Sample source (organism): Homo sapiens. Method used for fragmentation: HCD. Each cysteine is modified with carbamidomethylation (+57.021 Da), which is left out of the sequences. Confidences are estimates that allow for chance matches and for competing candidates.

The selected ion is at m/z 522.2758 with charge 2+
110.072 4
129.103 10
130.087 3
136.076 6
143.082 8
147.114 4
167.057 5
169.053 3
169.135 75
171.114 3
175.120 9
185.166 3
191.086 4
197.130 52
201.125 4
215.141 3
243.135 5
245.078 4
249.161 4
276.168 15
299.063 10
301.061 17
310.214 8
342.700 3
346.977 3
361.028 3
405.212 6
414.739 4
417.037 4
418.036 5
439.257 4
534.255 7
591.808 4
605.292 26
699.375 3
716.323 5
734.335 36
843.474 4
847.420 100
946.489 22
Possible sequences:
#1 PVLEAEETR, 0.99
Modifications: none
Chemical formula: C44H74N12O17
Calculated monoisotopic mass: 1042.5295 Da
Explained intensity: 75%
Cleavages seen: 8 of 8
Taxon: Homo sapiens
Observed mass: 1042.537 Da
Residues the ladder does not order: none
Identified fragments: 169.135: a2, 175.120: y1, 197.130: b2, 215.141: int. LE-CO, 243.135: int. LE, 276.168: y2, 310.214: b3, 405.212: y3, 439.257: b4, 534.255: y4, 605.292: y5, 716.323: y6-H2O, 734.335: y6, 847.420: y7, 946.489: y8